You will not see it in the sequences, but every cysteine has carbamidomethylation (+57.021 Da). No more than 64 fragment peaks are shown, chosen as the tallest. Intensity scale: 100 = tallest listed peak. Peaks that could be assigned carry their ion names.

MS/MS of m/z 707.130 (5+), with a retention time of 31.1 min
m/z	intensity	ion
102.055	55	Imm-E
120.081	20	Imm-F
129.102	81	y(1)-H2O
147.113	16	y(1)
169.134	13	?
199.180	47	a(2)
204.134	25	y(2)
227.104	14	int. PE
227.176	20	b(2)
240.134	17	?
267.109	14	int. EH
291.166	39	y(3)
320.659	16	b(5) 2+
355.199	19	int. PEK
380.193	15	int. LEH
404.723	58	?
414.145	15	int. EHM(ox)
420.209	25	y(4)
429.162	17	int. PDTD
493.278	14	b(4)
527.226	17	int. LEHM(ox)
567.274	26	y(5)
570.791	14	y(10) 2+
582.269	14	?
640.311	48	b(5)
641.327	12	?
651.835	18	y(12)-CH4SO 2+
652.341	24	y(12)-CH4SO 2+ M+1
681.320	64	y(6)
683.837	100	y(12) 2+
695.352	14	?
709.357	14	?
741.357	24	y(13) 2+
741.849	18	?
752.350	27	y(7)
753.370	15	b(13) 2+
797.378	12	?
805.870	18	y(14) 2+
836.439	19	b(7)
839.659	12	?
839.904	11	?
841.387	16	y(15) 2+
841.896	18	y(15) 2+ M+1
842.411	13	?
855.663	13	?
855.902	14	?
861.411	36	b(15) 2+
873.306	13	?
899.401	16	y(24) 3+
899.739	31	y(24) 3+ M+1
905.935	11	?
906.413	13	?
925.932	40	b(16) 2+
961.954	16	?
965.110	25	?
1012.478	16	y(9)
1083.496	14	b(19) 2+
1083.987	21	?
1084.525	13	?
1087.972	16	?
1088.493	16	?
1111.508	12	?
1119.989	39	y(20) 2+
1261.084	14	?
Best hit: ILEHM(ox)PVSNQKPDTDEAEDPEKM(ox)LANFESGK (99%)
Calculated monoisotopic mass: 3530.6181 Da
Bonds covered: 20 of 30
Species: Homo sapiens
Precursor neutral mass: 3530.614 Da
Order not shown by the fragments: E3-H4, P6-V7, S8-K11, P12-D13, T14-D15, P20-E21, M23-L24

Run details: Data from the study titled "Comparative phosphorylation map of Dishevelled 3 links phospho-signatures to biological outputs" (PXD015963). Source organism: Homo sapiens. The sample: strain: HEK293T; material: cells, anti-FLAG immunoprecipitate (DVL3 gel band); genotype: FLAG-DVL3 overexpression; treatment: TTBK2 co-expression; extract: TiO2 phosphopeptide enrichment. Proteolytic enzyme: trypsin. Acquisition details: instrument LTQ Orbitrap Elite, fragmentation HCD.